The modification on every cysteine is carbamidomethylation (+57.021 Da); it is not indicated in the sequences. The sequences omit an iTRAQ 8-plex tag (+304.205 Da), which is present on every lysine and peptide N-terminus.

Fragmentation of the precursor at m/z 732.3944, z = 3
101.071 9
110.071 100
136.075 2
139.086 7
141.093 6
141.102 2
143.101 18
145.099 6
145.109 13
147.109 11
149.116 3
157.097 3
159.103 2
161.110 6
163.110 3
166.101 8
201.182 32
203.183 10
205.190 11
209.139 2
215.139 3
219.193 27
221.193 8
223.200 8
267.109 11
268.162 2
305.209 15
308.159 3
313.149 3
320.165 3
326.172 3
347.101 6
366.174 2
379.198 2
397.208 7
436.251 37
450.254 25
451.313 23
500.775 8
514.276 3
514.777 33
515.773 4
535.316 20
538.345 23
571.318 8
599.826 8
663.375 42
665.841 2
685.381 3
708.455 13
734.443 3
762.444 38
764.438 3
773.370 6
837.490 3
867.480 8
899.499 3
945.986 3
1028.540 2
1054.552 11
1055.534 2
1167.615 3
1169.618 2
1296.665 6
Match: MVQVHELGCEGISK (0.99)
Elemental formula: C80[13C]14H159N25[15N]2O28S2
Calculated monoisotopic mass: 2194.1700 Da
Matched intensity: 63%
Backbone bonds with an ion: 12 of 13
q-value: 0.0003
Peak labels: y1 at 451.313, y2 at 538.345, y4 at 708.455, y5 at 837.490, y7 at 1054.552, y8 at 1167.615, y9 at 1296.665, b1 at 436.251, b2 at 535.316, b3 at 663.375, b4 at 762.444, b5 at 899.499, b5^2 at 450.254, b6 at 1028.540, b6^2 at 514.777, b7^2 at 571.318, b8^2 at 599.826, a4 at 734.443, int HE at 267.109, int GCE at 347.101, int VHE at 366.174, immonium Q at 101.071, immonium H at 110.071, intact tag at 305.209

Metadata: The peptides result from digestion with trypsin. The instrument was Q Exactive.